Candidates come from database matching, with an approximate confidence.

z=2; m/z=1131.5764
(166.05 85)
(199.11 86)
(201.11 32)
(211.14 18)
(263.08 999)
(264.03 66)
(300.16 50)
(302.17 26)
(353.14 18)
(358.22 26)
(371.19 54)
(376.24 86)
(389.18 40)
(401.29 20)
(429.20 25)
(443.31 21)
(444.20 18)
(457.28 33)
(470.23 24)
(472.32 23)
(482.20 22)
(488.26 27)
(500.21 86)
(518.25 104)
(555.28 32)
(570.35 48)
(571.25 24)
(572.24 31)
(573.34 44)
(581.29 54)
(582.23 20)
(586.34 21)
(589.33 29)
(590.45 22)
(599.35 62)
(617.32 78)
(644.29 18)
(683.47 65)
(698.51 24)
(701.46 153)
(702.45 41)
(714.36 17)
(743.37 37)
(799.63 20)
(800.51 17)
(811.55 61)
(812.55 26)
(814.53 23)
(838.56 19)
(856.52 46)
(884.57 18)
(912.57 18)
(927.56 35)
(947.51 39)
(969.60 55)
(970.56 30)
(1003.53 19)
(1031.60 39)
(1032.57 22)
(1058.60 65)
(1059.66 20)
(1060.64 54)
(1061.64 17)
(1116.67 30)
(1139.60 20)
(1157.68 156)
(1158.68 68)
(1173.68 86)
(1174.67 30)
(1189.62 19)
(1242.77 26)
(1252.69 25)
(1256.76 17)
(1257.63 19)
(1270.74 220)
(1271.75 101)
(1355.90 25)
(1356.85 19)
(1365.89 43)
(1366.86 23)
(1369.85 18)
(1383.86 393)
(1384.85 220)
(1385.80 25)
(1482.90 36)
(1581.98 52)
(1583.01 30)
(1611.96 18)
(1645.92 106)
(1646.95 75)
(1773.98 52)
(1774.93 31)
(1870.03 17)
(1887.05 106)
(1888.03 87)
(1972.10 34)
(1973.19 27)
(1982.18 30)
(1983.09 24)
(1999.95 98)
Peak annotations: y1 at 166.05; y2 at 263.08; y3 at 376.24; y15 at 1645.92; b4 at 389.18; b5 at 518.25; b6 at 617.32; b7 at 714.36; b10 at 1031.60; b12 at 1189.62; b17 at 1773.98; b18 at 1887.05; b19 at 1999.95; y3-H2O at 358.22; y4-NH3 at 472.32; y5-H2O at 570.35; y6-H2O at 701.46; y8-H2O at 927.56; y10-NH3 at 1157.68; b2-H2O at 199.11; b3-H2O at 300.16; b4-H2O at 371.19; b5-H2O at 500.21; b6-H2O at 599.35; b19-H2O at 1982.18; a6 at 589.33; a9 at 856.52; a11 at 1060.64; a19 at 1972.10; y5-H2O M+1 at 571.25; y6-H2O M+1 at 702.45; b10 M+1 at 1032.57; y10-NH3 M+1 at 1158.68; y15 M+1 at 1646.95; b17 M+1 at 1774.93; b18 M+1 at 1888.03
Best hit: ESTAEVPLGFGTKPEMVIIPM[Oxidation]
P(correct): 0.98
Mods: oxidation on M21
Formula: C101H164N22O32S2
Share of listed intensity explained: 54%
Bond coverage: 10 of 20
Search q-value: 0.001
Neutral mass: 2261.138 Da
Specificity: one end was not made by the enzyme
Order not shown by the fragments: E1-A4, L8-F10, G11-T12, K13-V17

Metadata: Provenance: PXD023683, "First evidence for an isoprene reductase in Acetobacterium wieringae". An anaerobic enrichment culture dominated by Acetobacterium wieringae (with a minor Comamonas sp.) was grown on H2/bicarbonate with or without isoprene to find proteins involved in isoprene reduction to methylbutene. Label-free comparative metaproteomics of replicate cultures from both conditions was combined with metagenome-assembled genomes. Experimental condition: organism: enrichment culture (Acetobacterium wieringae and Comamonas sp.); material: cells; medium: H2/bicarbonate minimal medium; treatment: no isoprene; time: 10 days. The protease here was trypsin. The instrument was Orbitrap Fusion Lumos, and the fragmentation method was HCD. Fragments were measured at unit resolution, so match them within 0.5 m/z.